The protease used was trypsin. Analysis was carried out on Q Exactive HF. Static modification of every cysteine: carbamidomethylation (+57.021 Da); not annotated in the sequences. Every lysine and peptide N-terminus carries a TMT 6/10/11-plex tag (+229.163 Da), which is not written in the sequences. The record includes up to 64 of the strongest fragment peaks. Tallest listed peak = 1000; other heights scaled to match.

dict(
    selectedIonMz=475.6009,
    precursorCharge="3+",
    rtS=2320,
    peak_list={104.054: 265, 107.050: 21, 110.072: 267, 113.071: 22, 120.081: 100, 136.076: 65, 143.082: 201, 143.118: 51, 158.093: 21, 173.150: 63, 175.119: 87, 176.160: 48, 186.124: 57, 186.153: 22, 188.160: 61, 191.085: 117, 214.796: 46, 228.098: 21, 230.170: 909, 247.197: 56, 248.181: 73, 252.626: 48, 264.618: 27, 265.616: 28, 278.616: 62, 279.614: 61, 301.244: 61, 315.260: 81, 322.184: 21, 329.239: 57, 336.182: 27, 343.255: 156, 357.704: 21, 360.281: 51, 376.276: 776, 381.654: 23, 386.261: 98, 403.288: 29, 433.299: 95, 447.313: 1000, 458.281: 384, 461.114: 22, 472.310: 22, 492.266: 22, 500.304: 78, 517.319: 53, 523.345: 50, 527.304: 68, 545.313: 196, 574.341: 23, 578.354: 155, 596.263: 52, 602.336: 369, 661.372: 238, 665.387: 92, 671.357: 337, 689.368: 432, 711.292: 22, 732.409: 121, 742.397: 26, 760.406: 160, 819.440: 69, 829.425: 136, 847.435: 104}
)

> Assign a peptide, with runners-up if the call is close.
LDSGSASMAK
Posterior probability: 0.99

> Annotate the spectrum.
376.276 [y1 +K], 447.313 [y2 +A], 578.354 [y3 +M], 665.387 [y4 +S], 343.255 [b1 +L], 458.281 [b2 +D], 545.313 [b3 +S], 602.336 [b4 +G], 689.368 [b5 +S], 760.406 [b6 +A], 847.435 [b7 +S], 527.304 [b3-H2O], 671.357 [b5-H2O], 742.397 [b6-H2O], 829.425 [b7-H2O], 315.260 [a1], 517.319 [a3], 574.341 [a4], 661.372 [a5], 732.409 [a6], 819.440 [a7], 104.054 [immonium M], 230.170 [intact tag]

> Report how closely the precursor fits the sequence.
From the calculated m/z, 475.5988, an error of +4.4 ppm follows.

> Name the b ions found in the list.
b1, b2, b3, b4, b5, b6 and b7.

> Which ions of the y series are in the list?
y1, y2, y3 and y4.